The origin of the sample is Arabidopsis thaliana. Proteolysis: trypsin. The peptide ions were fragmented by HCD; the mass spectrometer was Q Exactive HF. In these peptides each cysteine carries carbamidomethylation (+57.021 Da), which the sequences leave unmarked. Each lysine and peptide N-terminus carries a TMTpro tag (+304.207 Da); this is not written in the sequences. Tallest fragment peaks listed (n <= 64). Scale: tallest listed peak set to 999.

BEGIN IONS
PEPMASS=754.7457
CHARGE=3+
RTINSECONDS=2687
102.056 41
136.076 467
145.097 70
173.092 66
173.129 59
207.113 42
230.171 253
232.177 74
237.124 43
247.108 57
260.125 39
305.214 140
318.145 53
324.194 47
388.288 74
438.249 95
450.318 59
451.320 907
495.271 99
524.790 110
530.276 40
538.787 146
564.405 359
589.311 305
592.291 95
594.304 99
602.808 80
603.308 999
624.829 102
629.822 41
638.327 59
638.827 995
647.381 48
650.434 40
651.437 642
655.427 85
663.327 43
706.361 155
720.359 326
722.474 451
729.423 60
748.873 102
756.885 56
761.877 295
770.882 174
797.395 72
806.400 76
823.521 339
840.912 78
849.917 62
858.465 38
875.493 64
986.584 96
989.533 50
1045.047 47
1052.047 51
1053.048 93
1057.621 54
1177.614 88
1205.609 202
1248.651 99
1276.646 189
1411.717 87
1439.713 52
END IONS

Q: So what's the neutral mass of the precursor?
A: 2261.215 Da, from (m/z − 1.00728) × 3.

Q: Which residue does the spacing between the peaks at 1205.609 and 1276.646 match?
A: Delta = 71.037; match: alanine (A) (residue mass 71.037).

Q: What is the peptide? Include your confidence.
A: RGEVENSEAYTASLK [very strong]

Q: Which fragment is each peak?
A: 102.056 = imm. E, 136.076 = imm. Y, 145.097 = internal TA-CO, 173.092 = internal TA, 260.125 = internal TAS, 305.214 = intact tag, 324.194 = b3^2, 438.249 = b5^2, 451.320 = y1, 495.271 = b6^2, 530.276 = b7-NH3^2, 538.787 = b7^2, 564.405 = y2, 594.304 = b8-H2O^2, 603.308 = b8^2, 629.822 = b9-H2O^2, 638.827 = b9^2, 647.381 = b3, 651.437 = y3, 720.359 = b10^2, 722.474 = y4, 729.423 = b4-NH3, 761.877 = b11-H2O^2, 770.882 = b11^2, 797.395 = b12-H2O^2, 806.400 = b12^2, 823.521 = y5, 840.912 = b13-H2O^2, 849.917 = b13^2, 858.465 = b5-NH3, 875.493 = b5, 986.584 = y6, 989.533 = b6, 1057.621 = y7, 1177.614 = a8, 1205.609 = b8, 1248.651 = a9, 1276.646 = b9, 1411.717 = a10, 1439.713 = b10

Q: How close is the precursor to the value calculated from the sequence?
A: The calculated value is m/z 754.7456, and the resulting error is +0.2 ppm.